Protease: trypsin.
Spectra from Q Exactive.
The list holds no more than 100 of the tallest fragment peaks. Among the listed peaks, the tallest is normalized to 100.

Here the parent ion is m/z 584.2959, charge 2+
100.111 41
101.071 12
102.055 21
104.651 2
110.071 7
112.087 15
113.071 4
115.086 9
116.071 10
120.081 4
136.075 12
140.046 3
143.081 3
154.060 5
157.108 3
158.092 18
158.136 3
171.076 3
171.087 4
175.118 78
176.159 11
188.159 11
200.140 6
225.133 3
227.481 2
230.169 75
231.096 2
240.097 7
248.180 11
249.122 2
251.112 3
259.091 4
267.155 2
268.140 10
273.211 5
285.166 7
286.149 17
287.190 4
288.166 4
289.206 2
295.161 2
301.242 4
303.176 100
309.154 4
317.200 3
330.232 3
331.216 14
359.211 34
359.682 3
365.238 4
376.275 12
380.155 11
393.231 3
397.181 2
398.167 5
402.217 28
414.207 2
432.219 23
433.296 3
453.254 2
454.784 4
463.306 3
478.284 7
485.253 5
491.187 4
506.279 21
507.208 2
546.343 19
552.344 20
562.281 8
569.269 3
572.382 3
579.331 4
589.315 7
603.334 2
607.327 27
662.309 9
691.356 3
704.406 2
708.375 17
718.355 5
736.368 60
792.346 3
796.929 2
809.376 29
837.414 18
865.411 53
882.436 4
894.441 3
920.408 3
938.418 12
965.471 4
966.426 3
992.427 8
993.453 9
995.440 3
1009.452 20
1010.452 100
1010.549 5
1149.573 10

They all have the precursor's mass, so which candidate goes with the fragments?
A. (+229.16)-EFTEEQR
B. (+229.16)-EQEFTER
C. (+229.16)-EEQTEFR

Which one? A, (+229.16)-EFTEEQR. b and y ion matches: 10 for A, 3 for B and 3 for C.

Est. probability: 0.99
Identified fragments:
Q immonium	101.07
E immonium	102.06
R-NH3 immonium	112.09
F immonium	120.08
y1-H2O	157.11
y1-NH3	158.09
y1	175.12
cleaved tag	230.17
int TE	231.10
int FT	249.12
int EE	259.09
y2-H2O	285.17
y2-NH3	286.15
y2	303.18
a1	331.22
b1	359.21
y3-H2O	414.21
y3	432.22
a2	478.28
b2	506.28
int FTEE	507.21
a3	579.33
b3-H2O	589.32
b3	607.33
y5	662.31
a4	708.38
b4-H2O	718.36
b4	736.37
y6-NH3	792.35
y6	809.38
a5	837.41
b5	865.41